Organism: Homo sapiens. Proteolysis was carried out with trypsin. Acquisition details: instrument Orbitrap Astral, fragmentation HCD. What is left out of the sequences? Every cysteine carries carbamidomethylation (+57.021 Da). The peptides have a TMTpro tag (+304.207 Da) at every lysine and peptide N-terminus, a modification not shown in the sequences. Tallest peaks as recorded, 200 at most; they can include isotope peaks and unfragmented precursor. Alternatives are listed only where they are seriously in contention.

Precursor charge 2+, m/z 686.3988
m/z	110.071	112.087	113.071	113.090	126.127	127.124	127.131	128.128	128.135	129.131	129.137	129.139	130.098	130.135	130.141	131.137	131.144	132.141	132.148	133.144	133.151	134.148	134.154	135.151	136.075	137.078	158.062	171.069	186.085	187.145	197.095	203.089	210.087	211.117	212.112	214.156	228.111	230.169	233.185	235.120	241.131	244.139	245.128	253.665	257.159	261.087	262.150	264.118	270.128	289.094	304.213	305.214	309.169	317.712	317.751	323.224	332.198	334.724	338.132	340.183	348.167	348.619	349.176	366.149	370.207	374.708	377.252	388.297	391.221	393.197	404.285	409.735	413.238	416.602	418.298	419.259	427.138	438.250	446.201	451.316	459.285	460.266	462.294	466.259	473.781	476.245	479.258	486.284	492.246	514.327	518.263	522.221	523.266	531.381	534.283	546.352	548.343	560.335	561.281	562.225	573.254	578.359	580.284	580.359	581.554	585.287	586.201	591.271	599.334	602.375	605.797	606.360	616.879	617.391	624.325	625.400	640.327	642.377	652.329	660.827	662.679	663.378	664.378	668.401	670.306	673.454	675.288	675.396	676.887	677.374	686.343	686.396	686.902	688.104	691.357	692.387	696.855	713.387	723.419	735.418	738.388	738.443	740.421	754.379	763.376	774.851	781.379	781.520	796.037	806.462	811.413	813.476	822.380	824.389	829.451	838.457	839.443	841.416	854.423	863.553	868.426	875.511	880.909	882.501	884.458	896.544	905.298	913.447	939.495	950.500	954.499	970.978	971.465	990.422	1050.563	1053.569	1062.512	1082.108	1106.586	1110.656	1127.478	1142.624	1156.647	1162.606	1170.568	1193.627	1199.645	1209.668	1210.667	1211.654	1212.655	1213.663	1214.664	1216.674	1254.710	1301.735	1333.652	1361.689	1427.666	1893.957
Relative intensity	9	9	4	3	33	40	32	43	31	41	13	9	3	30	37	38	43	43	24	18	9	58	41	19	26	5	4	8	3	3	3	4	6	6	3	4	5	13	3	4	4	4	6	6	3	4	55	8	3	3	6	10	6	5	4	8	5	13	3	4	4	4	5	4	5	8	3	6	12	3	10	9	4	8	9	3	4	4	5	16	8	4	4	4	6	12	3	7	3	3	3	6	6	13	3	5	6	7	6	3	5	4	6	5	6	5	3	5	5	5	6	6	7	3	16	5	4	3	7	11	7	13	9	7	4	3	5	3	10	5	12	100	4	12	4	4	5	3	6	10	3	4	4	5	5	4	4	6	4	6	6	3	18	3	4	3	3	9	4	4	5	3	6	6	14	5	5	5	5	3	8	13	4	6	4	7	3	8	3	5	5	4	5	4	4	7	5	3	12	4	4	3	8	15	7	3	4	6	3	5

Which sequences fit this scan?
ILHLDVDSR, firm

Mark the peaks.
110.071 (imm H) | 112.087 (imm R-NH3) | 126.127 (reporter ion) | 127.124 (reporter ion) | 127.131 (reporter ion) | 128.128 (reporter ion) | 128.135 (reporter ion) | 129.131 (reporter ion) | 129.137 (reporter ion) | 129.139 (reporter ion) | 130.135 (reporter ion) | 130.141 (reporter ion) | 131.137 (reporter ion) | 131.144 (reporter ion) | 132.141 (reporter ion) | 132.148 (reporter ion) | 133.144 (reporter ion) | 133.151 (reporter ion) | 134.148 (reporter ion) | 134.154 (reporter ion) | 135.151 (reporter ion) | 244.139 (y2-H2O) | 245.128 (y2-NH3) | 262.150 (y2) | 305.214 (cleaved tag) | 418.298 (b1) | 476.245 (y4) | 531.381 (b2) | 573.254 (y5-H2O) | 591.271 (y5) | 686.396 (precursor 2+) | 686.902 (precursor 2+ M+1) | 781.520 (b4) | 824.389 (y7-NH3) | 841.416 (y7) | 896.544 (b5) | 954.499 (y8) | 1110.656 (b7)

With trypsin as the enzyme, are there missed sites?
Count: 0.

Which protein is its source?
Integrin alpha-7 (ITGA7, Q13683), residues 945 to 953.

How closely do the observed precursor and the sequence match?
Against the calculated m/z of 686.3994, the error is -0.9 ppm.

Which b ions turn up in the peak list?
b1, b2, b4, b5 and b7.